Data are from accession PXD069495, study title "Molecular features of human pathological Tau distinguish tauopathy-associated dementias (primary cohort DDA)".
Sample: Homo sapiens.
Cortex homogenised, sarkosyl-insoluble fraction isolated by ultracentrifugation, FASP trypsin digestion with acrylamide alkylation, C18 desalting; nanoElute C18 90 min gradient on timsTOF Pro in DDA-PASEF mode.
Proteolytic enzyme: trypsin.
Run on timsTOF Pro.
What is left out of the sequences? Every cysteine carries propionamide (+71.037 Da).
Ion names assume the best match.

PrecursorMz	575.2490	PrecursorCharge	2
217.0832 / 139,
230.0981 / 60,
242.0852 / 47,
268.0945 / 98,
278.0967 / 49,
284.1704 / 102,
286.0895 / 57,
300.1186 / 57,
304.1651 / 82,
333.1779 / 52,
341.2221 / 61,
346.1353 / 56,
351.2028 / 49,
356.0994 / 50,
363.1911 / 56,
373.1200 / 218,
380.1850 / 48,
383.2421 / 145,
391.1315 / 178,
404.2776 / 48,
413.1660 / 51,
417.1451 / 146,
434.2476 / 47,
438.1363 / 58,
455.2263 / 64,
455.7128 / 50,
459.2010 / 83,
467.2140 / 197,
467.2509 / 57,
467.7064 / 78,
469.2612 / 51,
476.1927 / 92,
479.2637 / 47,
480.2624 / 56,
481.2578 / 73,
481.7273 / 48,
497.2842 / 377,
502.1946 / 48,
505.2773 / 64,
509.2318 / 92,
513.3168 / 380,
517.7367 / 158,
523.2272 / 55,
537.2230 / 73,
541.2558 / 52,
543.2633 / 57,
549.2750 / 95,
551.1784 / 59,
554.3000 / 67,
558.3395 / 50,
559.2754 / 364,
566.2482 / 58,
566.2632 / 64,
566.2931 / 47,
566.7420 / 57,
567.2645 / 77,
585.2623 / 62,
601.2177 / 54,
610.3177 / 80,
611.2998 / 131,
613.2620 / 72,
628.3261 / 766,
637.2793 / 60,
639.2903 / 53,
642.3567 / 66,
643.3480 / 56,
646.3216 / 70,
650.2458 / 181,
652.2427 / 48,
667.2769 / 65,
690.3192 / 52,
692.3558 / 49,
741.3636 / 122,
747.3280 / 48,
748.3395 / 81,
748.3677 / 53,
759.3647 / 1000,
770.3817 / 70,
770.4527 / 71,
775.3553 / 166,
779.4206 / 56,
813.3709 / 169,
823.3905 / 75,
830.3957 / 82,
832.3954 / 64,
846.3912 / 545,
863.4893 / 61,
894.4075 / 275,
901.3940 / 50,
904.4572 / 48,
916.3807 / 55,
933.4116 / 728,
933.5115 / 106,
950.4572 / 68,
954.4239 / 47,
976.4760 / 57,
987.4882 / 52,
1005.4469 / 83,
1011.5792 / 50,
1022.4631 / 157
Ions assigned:
y2+	284.1704
y3+	383.2421
y4+	497.2842
y5+	628.3261
y6+	759.3647
y6++	380.1850
y7+	933.4116
y7++	467.2140
y8++	517.7367
b2+	217.0832
b3+	391.1315
b8++	502.1946
y4-NH3+	480.2624
y5-NH3+	611.2998
y7-NH3+	916.3807
b3-H2O+	373.1200
prec-H2O++	566.2482
prec-NH3++	566.7420
int. CMMN	551.1784
Ranked matches: {"DTCMMNVHK": "99%"}
Mods: only the fixed ones
Formula: C45H76N14O15S3
Calculated monoisotopic mass: 1148.4777 Da
Matched intensity: 39%
Protein match: Protein kinase C beta type (PRKCB, P05771)
Position in protein: 133-141
Species: Homo sapiens
Specificity: one end was not made by the enzyme
Residues whose order the peaks leave open: none